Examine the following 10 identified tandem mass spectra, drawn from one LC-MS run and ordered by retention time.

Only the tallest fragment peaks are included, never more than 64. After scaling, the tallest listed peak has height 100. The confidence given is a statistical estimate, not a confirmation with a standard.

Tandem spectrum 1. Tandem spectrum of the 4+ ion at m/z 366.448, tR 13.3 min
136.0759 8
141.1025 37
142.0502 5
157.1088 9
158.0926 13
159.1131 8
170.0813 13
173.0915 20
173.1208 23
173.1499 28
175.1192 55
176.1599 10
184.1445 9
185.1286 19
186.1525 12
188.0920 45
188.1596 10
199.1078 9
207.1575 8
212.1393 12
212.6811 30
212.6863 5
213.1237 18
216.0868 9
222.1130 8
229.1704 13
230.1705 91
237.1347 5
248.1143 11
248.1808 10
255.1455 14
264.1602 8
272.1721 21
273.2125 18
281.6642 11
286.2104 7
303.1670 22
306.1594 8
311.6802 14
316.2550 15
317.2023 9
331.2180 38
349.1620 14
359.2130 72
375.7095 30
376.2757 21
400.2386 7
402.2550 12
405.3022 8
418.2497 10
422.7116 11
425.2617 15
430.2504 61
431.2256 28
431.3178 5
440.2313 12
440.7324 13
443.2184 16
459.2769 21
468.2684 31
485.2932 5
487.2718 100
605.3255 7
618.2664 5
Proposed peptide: (+229.16)-EAGPEGAHGRPR, high
Monoisotopic mass: 1461.7640 Da; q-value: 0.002; Organism: Mus musculus
Marked peaks:
  175.1192 y1
  272.1721 y2
  485.2932 y4
  311.6802 y5++
  375.7095 y7++
  440.2313 y8++
  359.2130 b1
  430.2504 b2
  487.2718 b3
  157.1088 y1-H2O
  158.0926 y1-NH3
  255.1455 y2-NH3
  468.2684 y4-NH3
  605.3255 y5-NH3
  303.1670 y5-NH3++
  431.2256 y8-H2O++
  331.2180 a1
  402.2550 a2
  459.2769 a3
  230.1705 cleaved tag
  440.7324 y8++ iso1

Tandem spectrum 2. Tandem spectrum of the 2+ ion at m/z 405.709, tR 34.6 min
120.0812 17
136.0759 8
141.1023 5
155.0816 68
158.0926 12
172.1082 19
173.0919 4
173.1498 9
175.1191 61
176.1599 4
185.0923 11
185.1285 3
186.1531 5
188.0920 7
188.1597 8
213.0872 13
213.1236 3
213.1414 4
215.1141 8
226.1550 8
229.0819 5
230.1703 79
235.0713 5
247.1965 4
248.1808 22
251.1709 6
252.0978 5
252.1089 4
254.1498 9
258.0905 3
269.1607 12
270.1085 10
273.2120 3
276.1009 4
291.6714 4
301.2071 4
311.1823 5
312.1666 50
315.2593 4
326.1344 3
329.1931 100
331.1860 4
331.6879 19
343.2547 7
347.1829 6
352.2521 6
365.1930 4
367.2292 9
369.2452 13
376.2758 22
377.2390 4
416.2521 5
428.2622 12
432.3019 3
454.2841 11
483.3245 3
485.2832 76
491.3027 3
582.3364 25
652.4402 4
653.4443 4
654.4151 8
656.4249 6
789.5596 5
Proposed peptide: (+42.01)-ADPGVPGR, high
Monoisotopic mass: 809.4032 Da; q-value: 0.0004; Organism: Mus musculus
Marked peaks:
  175.1191 y1
  329.1931 y3
  428.2622 y4
  485.2832 y5
  582.3364 y6
  291.6714 y6++
  229.0819 b2
  326.1344 b3
  158.0926 y1-NH3
  215.1141 y2-NH3
  311.1823 y3-H2O
  312.1666 y3-NH3
  155.0816 int. PG
  185.0923 int. DP-CO
  213.0872 int. DP
  254.1498 int. PGV
  270.1085 int. DPG

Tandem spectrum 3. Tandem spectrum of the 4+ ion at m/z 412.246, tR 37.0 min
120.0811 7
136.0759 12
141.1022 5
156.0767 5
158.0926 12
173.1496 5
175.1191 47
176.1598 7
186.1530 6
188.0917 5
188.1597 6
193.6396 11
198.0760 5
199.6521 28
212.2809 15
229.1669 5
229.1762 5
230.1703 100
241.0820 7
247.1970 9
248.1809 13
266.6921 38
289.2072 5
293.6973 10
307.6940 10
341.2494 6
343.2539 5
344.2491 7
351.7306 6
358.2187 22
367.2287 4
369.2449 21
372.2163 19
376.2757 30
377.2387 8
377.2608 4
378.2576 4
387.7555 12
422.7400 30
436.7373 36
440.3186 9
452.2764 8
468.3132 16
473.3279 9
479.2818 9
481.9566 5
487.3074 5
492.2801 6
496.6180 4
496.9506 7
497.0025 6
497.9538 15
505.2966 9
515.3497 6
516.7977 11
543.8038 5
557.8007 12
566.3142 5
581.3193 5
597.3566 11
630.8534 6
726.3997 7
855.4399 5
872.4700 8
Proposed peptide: (+229.16)-RVEEELEK(+229.16)R, high
Monoisotopic mass: 1644.9565 Da; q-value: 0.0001; Organism: Mus musculus
Marked peaks:
  175.1191 y1
  266.6921 y2++
  387.7555 y4++
  452.2764 y5++
  516.7977 y6++
  581.3193 y7++
  630.8534 y8++
  193.6396 b1++
  307.6940 b3++
  372.2163 b4++
  872.4700 b5
  436.7373 b5++
  557.8007 b7++
  158.0926 y1-NH3
  515.3497 y2-NH3
  468.3132 b2-NH3
  597.3566 b3-NH3
  726.3997 b4-NH3
  855.4399 b5-NH3
  230.1703 cleaved tag

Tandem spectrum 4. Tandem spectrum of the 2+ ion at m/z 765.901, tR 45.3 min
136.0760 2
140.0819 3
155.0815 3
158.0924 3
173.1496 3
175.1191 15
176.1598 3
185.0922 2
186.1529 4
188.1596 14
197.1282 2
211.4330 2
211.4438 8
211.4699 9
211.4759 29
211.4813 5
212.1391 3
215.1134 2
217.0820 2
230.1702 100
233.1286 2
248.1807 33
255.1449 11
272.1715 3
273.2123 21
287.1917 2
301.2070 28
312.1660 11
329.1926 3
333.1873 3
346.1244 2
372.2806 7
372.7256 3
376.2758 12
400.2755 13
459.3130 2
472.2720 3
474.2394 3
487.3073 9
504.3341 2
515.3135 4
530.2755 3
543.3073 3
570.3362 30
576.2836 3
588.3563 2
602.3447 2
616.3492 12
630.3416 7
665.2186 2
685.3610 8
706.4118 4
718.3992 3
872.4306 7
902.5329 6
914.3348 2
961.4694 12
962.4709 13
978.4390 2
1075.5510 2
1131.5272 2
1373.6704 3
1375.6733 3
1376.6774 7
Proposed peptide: (+229.16)-AVSETEDLQGPR, high
Monoisotopic mass: 1529.7888 Da; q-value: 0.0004; Organism: Mus musculus
Marked peaks:
  175.1191 y1
  272.1715 y2
  329.1926 y3
  570.3362 y5
  685.3610 y6
  1131.5272 y10
  301.2070 b1
  400.2755 b2
  487.3073 b3
  616.3492 b4
  961.4694 b7
  158.0924 y1-NH3
  255.1449 y2-NH3
  312.1660 y3-NH3
  273.2123 a1
  372.2806 a2
  459.3130 a3
  588.3563 a4
  346.1244 int. TED
  230.1702 cleaved tag
  962.4709 b7 iso1
Apparently also in the isolation window: (+229.16)-GQGASPVAMQK(+229.16), 2+, precursor 766.44. Ions: y1 376.2758, b3 472.2720, y2 504.3341, b4 543.3073, b5 630.3416, y4 706.4118, y6 902.5329

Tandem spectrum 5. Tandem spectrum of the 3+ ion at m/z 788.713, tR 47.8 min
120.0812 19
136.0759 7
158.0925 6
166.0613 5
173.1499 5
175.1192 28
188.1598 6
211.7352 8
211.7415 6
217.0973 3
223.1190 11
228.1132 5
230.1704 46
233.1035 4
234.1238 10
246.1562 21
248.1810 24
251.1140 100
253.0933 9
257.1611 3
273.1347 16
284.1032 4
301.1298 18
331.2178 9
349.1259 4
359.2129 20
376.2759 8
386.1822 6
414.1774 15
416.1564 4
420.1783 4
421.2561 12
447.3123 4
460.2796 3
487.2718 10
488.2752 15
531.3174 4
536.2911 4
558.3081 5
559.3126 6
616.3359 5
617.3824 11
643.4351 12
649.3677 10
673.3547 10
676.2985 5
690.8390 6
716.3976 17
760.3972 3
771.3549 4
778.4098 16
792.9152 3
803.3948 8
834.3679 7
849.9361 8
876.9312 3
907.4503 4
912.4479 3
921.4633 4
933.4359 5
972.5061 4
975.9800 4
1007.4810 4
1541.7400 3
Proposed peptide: (+42.01)-AHYHDNYGK(+229.16)NDEVEFVR, high
Monoisotopic mass: 2363.1134 Da; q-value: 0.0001; Organism: Mus musculus
Marked peaks:
  175.1192 y1
  421.2561 y3
  649.3677 y5
  778.4098 y6
  1007.4810 y8
  792.9152 y11++
  849.9361 y12++
  907.4503 y13++
  975.9800 y14++
  251.1140 b2
  414.1774 b3
  158.0925 y1-NH3
  257.1611 y2-NH3
  760.3972 y6-H2O
  233.1035 b2-H2O
  223.1190 a2
  386.1822 a3
  253.0933 int. HD
  273.1347 int. HY-CO
  301.1298 int. HY
  416.1564 int. YHD
  120.0812 immonium F
  136.0759 immonium Y
  230.1704 cleaved tag

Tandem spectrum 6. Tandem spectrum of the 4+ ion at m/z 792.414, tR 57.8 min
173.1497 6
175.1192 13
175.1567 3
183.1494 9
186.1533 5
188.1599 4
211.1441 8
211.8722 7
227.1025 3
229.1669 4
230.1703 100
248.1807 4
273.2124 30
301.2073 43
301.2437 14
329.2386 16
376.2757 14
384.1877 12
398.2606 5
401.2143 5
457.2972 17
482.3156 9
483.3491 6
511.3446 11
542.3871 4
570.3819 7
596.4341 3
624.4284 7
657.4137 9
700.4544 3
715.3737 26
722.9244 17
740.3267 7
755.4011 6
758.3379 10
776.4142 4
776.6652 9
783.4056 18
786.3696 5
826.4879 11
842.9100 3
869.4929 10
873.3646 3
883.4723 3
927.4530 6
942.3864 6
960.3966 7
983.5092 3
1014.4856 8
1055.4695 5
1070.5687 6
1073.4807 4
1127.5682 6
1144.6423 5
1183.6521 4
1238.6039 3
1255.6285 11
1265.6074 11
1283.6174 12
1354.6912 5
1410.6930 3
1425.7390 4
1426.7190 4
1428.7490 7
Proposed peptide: (+229.16)-VHTVRDEEC(+57.02)SELSM(+15.99)VADK(+229.16)TEK(+229.16), fairly high
Monoisotopic mass: 3165.6254 Da; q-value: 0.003
Marked peaks:
  376.2757 y1
  482.3156 y4++
  329.2386 b1
  786.3696 b11++
  842.9100 b12++
  1410.6930 y20-H2O++
  301.2437 a1
  776.4142 precursor-CH4SO++++
  230.1703 cleaved tag
  776.6652 precursor-CH4SO++++ iso1
Apparently also in the isolation window: (+229.16)-VQISPDSGGLPER, 2+, precursor 792.44. Ions: y1 175.1192, y3 401.2143, b2 457.2972, b3 570.3819, b4 657.4137, y7 715.3737, b6 869.4929, y9 927.4530, y10 1014.4856, b9 1070.5687, y11 1127.5682, b10 1183.6521, y12 1255.6285

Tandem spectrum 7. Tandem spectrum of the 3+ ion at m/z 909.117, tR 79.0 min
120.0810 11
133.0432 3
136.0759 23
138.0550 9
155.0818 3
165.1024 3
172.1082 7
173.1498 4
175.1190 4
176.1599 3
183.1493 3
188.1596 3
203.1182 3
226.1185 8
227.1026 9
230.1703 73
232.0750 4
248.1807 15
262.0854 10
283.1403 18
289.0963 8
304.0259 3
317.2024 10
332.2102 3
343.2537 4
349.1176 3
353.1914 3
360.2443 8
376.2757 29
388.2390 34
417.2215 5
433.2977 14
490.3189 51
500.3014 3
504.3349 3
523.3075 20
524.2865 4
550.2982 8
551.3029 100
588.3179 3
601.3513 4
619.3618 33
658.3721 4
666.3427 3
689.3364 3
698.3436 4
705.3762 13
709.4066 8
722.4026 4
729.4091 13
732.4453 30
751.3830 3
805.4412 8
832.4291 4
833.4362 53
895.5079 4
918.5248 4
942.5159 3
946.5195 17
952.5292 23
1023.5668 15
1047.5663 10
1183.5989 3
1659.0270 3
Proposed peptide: (+229.16)-SAYPGQITSNM(+15.99)FC(+57.02)AGYLEGGK(+229.16), high
Monoisotopic mass: 2724.3293 Da; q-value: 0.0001; Organism: Bos taurus
Marked peaks:
  376.2757 y1
  433.2977 y2
  490.3189 y3
  619.3618 y4
  732.4453 y5
  895.5079 y6
  952.5292 y7
  1023.5668 y8
  1183.5989 y9
  317.2024 b1
  388.2390 b2
  551.3029 b3
  705.3762 b5
  833.4362 b6
  946.5195 b7
  1047.5663 b8
  601.3513 y4-H2O
  360.2443 a2
  523.3075 a3
  805.4412 a6
  918.5248 a7
  155.0818 int. PG
  232.0750 int. C(+57.02)A
  262.0854 int. NM(+15.99)
  283.1403 int. PGQ
  289.0963 int. C(+57.02)AG
  349.1176 int. SNM(+15.99)
  120.0810 immonium F
  133.0432 immonium C(cam)
  136.0759 immonium Y
  230.1703 cleaved tag

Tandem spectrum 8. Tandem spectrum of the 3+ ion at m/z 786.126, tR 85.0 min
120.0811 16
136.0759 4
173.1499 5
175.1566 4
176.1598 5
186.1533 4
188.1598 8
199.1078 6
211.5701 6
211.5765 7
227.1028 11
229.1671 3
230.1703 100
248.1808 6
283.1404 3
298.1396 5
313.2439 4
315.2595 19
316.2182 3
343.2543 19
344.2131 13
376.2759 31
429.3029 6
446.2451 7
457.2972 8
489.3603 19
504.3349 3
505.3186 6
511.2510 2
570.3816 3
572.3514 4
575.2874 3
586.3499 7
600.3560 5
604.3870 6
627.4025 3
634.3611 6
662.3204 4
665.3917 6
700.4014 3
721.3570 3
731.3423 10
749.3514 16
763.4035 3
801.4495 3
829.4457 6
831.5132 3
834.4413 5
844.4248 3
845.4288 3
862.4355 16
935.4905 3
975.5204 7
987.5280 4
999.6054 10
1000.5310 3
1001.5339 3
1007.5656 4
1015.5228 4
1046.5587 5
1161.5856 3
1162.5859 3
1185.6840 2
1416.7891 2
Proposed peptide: (+229.16)-LPMNK(+229.16)EWPANLDLK(+229.16), high
Monoisotopic mass: 2355.3593 Da; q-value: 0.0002; Organism: Mus musculus
Marked peaks:
  376.2759 y1
  489.3603 y2
  604.3870 y3
  831.5132 y5
  999.6054 y7
  1185.6840 y8
  1007.5656 y13++
  343.2543 b1
  586.3499 b6++
  315.2595 a1
  283.1404 int. PAN
  511.2510 int. PANLD
  700.4014 int. PMNK(+229.16)
  829.4457 int. PMNK(+229.16)E
  1015.5228 int. PMNK(+229.16)EW
  230.1703 cleaved tag

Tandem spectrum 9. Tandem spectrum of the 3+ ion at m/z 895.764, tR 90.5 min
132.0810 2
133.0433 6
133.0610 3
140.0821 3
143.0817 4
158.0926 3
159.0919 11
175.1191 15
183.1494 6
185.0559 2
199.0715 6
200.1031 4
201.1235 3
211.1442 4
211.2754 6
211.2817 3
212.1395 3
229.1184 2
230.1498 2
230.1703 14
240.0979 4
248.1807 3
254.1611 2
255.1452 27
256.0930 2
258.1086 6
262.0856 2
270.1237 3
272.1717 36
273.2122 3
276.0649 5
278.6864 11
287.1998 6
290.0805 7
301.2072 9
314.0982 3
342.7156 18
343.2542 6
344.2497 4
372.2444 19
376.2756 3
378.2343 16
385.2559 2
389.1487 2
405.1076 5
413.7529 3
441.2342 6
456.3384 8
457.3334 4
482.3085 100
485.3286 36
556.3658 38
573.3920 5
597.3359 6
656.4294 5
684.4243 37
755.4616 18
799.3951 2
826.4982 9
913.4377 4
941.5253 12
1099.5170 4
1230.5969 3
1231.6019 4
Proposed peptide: (+229.16)-AALAQAADC(+57.02)EVEQWNSDDPIPR, high
Monoisotopic mass: 2684.2703 Da; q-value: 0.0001; Organism: Mus musculus
Marked peaks:
  175.1191 y1
  272.1717 y2
  385.2559 y3
  482.3085 y4
  597.3359 y5
  799.3951 y7
  913.4377 y8
  1099.5170 y9
  301.2072 b1
  372.2444 b2
  485.3286 b3
  556.3658 b4
  684.4243 b5
  755.4616 b6
  826.4982 b7
  941.5253 b8
  1230.5969 b10
  158.0926 y1-NH3
  254.1611 y2-H2O
  255.1452 y2-NH3
  273.2122 a1
  344.2497 a2
  457.3334 a3
  656.4294 a5
  143.0817 int. AA
  183.1494 int. PI-CO
  200.1031 int. AQ
  201.1235 int. EV-CO
  211.1442 int. PI
  229.1184 int. EV
  240.0979 int. EQ-H2O
  258.1086 int. EQ
  262.0856 int. C(+57.02)E-CO
  276.0649 int. DC(+57.02)
  290.0805 int. C(+57.02)E
  389.1487 int. C(+57.02)EV
  405.1076 int. DC(+57.02)E
  133.0433 immonium C(cam)
  159.0919 immonium W
  230.1703 cleaved tag
  1231.6019 b10 iso1

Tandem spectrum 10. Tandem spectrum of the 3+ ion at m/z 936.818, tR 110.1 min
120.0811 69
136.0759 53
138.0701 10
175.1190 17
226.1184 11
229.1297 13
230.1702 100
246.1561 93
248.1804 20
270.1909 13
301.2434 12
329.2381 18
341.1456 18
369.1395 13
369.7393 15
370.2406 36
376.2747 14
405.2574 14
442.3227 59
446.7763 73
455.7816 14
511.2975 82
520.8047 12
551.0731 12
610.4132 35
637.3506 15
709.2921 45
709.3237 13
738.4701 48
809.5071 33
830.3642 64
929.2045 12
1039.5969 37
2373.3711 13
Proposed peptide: (+229.16)-VLPAQATEYAFAFIQVPQDEDAR, fairly high
Monoisotopic mass: 2807.4333 Da; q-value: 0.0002; Organism: Mus musculus
Marked peaks:
  175.1190 y1
  246.1561 y2
  830.3642 y7
  329.2381 b1
  442.3227 b2
  610.4132 b4
  738.4701 b5
  809.5071 b6
  1039.5969 b8
  229.1297 y2-NH3
  301.2434 a1
  226.1184 int. PQ
  341.1456 int. PQD
  120.0811 immonium F
  136.0759 immonium Y
  230.1702 cleaved tag

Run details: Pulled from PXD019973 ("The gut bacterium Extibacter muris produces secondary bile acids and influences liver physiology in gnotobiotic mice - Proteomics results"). Species: Mus musculus. Sample details: material: liver. The protease here was trypsin. For these measurements the instrument was Q Exactive HF.